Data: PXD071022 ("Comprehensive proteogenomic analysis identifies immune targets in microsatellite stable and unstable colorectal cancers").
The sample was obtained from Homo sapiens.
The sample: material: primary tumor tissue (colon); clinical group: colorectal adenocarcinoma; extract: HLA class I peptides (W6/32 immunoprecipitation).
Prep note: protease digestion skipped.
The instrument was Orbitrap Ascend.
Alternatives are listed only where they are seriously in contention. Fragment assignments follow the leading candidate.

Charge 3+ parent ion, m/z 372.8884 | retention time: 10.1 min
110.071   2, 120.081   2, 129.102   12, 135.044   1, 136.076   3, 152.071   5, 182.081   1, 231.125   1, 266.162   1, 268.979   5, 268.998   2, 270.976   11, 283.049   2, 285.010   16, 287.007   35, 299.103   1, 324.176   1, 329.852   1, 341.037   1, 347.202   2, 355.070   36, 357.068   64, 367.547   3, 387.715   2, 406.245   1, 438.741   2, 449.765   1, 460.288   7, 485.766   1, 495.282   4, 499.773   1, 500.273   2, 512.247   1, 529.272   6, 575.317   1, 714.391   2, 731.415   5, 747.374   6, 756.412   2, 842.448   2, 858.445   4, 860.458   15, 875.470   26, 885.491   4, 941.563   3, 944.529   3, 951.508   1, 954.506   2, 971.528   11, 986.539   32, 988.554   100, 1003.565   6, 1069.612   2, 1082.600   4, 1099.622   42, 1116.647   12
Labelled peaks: {"129.102": "b2++", "460.288": "y4", "529.272": "int KERD", "575.317": "y5", "714.391": "y6-NH3", "731.415": "y6", "842.448": "y7-H2O", "860.458": "y7", "971.528": "y8-NH3", "988.554": "y8", "1116.647": "parent"}
Shortlist:
  KKERDARTL (near certain)
Precursor error: +2.0 ppm
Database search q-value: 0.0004